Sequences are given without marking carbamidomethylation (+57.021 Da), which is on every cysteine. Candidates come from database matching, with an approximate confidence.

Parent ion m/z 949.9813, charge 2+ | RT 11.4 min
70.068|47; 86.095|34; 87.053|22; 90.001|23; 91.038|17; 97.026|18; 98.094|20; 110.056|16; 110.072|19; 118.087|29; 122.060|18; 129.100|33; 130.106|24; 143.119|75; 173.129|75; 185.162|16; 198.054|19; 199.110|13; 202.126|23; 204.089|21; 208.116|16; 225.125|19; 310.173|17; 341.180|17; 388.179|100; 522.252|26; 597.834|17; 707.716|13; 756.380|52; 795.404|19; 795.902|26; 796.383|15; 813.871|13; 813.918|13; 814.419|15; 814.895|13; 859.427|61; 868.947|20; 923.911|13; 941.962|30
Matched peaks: 310.17 = y2 +KY, 522.25 = y4 +PD, 756.38 = y13++, 813.92 = y14++ +D, 388.18 = b4, 795.40 = b15++, 859.43 = b16++ +K, 868.95 = y15-H2O++, 341.18 = int KDP, 70.07 = Imm-P, 86.10 = Imm-L/I, 110.07 = Imm-H, 795.90 = b15++ iso1, 814.42 = y14++ iso1
Sequence: SGKDPNHFRPAGLPDKY, strong
Formula: C85H127N25O25; Theoretical neutral mass: 1897.9435 Da; Precursor error: +2.4 ppm; Matched intensity: 43%

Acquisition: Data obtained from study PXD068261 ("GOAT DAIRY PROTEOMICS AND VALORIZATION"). Species: Capra hircus. Proteins were digested with trypsin.